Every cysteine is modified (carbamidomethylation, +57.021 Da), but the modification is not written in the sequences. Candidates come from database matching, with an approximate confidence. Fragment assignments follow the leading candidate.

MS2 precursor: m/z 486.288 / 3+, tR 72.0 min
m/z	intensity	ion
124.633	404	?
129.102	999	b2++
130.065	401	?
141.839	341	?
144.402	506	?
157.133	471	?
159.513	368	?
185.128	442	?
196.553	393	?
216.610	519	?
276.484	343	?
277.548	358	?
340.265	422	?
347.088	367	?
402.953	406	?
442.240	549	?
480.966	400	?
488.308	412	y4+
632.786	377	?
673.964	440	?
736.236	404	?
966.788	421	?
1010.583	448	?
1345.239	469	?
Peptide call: KKHLGEIYELVK
Posterior probability: 60%
Other contenders: none
Observed mass: 1455.842 Da

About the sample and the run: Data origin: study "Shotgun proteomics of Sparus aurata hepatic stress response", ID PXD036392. The sample derives from Sparus aurata. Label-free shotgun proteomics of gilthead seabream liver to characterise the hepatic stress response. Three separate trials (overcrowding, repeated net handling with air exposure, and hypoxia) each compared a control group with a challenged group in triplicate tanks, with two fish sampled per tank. Liver proteins extracted in urea/thiourea/CHAPS, cleaned up, SP3 digestion with Trypsin/LysC; 500 ng peptides on nanoLC (50 cm C18 EASY-Spray) coupled to Q Exactive, positive-mode DDA top-10 HCD, label-free. Sample conditions: material: liver; trial: hypoxia; time: 48 h. Proteins were proteolysed with trypsin. Spectrometer: Q Exactive.